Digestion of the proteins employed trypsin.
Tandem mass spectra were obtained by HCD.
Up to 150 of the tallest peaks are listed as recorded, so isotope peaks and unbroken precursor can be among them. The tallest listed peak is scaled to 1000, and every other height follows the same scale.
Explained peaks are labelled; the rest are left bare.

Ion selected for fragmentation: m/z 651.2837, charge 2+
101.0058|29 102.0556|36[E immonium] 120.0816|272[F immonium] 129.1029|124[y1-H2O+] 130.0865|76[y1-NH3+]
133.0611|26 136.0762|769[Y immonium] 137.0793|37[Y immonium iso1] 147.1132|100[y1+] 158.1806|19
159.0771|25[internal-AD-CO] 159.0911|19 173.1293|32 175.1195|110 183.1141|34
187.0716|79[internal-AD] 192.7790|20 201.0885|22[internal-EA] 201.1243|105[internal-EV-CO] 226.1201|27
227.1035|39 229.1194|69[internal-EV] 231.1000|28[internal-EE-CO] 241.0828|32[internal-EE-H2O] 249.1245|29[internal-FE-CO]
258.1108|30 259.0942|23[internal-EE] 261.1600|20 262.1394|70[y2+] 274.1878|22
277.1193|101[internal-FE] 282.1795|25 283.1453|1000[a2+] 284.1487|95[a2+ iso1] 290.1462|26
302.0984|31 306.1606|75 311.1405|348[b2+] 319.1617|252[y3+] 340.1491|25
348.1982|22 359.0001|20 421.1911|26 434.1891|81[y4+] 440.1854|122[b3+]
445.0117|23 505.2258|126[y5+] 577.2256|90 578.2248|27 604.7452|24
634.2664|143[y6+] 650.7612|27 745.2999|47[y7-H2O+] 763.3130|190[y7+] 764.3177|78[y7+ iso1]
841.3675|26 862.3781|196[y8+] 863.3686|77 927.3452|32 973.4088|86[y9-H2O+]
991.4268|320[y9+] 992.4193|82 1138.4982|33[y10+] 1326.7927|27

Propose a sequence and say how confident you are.
YFEVEEADGN(deam)K
Conf.: confident
Not ruled out: none in contention